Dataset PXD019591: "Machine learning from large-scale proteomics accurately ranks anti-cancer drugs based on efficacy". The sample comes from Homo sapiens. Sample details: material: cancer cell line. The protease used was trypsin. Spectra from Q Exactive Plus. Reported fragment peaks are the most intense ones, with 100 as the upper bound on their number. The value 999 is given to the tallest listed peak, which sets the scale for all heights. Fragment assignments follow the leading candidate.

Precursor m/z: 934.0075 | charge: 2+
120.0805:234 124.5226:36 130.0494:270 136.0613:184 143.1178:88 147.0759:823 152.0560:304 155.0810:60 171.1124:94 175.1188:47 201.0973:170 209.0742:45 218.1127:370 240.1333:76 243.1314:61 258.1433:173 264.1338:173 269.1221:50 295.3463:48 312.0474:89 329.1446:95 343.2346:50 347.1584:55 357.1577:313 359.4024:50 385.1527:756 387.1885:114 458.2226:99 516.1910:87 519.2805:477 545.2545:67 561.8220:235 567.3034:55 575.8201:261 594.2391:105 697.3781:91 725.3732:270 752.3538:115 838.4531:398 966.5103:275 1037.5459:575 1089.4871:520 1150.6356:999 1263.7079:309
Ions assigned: b11 at 1150.64, y1 at 147.08, b10 at 1037.55, b10++ at 519.28, b8 at 838.45, y2 at 218.11, b12 at 1263.71, b9 at 966.51, b7 at 725.37, y1-NH3 at 130.05, b11++ at 575.82, imm. F at 120.08, internal-ISG at 258.14, internal-SGIE at 387.19, y3-H2O at 329.14, internal-GI at 171.11, a7 at 697.38, internal-GI-CO at 143.12, internal-ISG-H2O at 240.13, internal-IE at 243.13, b11-NH3++ at 567.30, y3 at 347.16
Putative peptide: FGAQLAHIQALISGIEAQ
How sure: almost certain
Calculated monoisotopic mass: 1865.9999 Da
Error: +0.3 ppm
Share of listed intensity explained: 63%
Cleavages seen: 9 of 17
Organism: Homo sapiens
Measured neutral mass: 1866.000 Da
Termini: one end was not made by the enzyme
Stretches of unproven order: F1-H7, S13-I15